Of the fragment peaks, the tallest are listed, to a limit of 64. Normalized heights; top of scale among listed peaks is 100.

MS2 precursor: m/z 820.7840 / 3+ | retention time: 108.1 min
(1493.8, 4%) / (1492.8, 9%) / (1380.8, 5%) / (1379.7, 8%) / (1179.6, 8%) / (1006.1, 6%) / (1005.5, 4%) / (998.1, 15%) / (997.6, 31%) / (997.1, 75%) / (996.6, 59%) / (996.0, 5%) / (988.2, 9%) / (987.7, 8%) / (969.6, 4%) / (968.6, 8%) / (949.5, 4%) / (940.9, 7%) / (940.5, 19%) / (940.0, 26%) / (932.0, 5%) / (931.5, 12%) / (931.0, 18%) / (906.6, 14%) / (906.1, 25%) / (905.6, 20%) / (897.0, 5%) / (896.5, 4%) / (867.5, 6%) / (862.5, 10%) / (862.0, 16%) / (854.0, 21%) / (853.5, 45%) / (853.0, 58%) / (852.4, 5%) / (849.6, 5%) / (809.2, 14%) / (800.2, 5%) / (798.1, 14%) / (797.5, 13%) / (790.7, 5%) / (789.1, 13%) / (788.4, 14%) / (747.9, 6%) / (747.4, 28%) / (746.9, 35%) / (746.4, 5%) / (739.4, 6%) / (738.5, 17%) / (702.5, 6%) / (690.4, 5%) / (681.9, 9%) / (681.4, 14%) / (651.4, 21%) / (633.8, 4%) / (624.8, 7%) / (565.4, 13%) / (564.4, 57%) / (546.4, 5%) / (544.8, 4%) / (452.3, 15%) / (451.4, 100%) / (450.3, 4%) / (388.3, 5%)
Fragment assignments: 451.4 [y1 +K[+304.2071]] | 564.4 [y2 +L] | 651.4 [y3 +S] | 738.5 [y4 +S] | 867.5 [y5 +E] | 968.6 [y6 +T] | 746.4 [b4] | 1179.6 [b7 +C[+57.0215]C[+57.0215]I] | 633.8 [b8(2+) +S] | 1379.7 [b9 +L] | 690.4 [b9(2+)] | 1492.8 [b10 +L] | 746.9 [b10(2+)] | 797.5 [b11(2+) +T] | 862.0 [b12(2+) +E] | 905.6 [b13(2+) +S] | 1005.5 [b15(2+) +SL] | 546.4 [y2-H2O] | 624.8 [b8-H2O(2+)] | 681.4 [b9-H2O(2+)] | 788.4 [b11-H2O(2+)] | 853.0 [b12-H2O(2+)] | 896.5 [b13-H2O(2+)] | 940.0 [b14-H2O(2+)] | 996.6 [b15-H2O(2+)] | 452.3 [y1 M+1] | 565.4 [y2 M+1] | 739.4 [y4 M+1] | 969.6 [y6 M+1] | 1380.8 [b9 M+1] | 1493.8 [b10 M+1]
Sequence: [+304.2071]-NVLDC[+57.0215]C[+57.0215]ISLLTESSLK[+304.2071] 0.99
Formula: C93[13C]14H184N22[15N]4O34S2
Cleavages seen: 10 of 15
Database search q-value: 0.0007
Observed mass: 2459.330 Da

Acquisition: The biological source of the sample is Macaca mulatta. Seminal fluid proteins digested on S-Trap micro with trypsin, labelled with TMTpro 18-plex in two plexes with pooled references; 2D reversed-phase fractionation (20 fractions), 140-min LC, Orbitrap Fusion SPS-MS3. Experimental condition: run type: fraction series; material: seminal fluid; mixed conditions: pre-THC, moderate THC, heavy THC and post-discontinuation samples plus pooled reference. Peptides were produced with trypsin as the protease. Spectrometer: Orbitrap Fusion. The fragment scans are low resolution (about ±0.5 m/z).